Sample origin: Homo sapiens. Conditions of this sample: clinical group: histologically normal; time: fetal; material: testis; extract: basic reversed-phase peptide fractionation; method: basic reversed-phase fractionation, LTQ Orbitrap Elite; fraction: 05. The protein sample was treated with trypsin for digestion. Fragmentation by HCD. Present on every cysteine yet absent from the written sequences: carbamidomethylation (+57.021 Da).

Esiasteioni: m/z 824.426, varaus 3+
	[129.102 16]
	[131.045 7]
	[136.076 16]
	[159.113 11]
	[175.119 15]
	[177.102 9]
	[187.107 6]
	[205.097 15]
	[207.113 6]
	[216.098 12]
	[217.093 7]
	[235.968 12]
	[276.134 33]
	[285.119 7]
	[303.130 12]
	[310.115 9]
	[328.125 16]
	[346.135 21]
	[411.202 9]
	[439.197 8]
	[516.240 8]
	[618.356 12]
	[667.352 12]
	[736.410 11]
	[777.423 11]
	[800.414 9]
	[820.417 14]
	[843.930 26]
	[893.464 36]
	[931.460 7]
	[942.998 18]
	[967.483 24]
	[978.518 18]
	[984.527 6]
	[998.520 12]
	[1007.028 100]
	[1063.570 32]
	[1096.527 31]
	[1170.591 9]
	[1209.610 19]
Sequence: [+43.0058]-SSQIGAVVSHQSSVIPDREYLR (prob. 0.90)
Modified residues: carbamylation on the N-terminus | Molecular formula: C105H171N33O36 | Matched intensity: 60%
Fragment matches: 1007.028 y18^2; 893.464 y15^2; 1063.570 y19^2; 843.930 y14^2; 346.135 b3; 942.998 y16^2; 978.518 y17^2; 136.076 Imm-Y; 328.125 b3-18; 175.119 y1; 216.098 int. SQ; 998.520 y18-17^2; 303.130 int. QSS; 736.410 y5; 159.113 int. VS-28; 800.414 y13^2; 516.240 b5; 931.460 y7-17; 285.119 int. QSS-18; 131.045 b1; 187.107 int. VS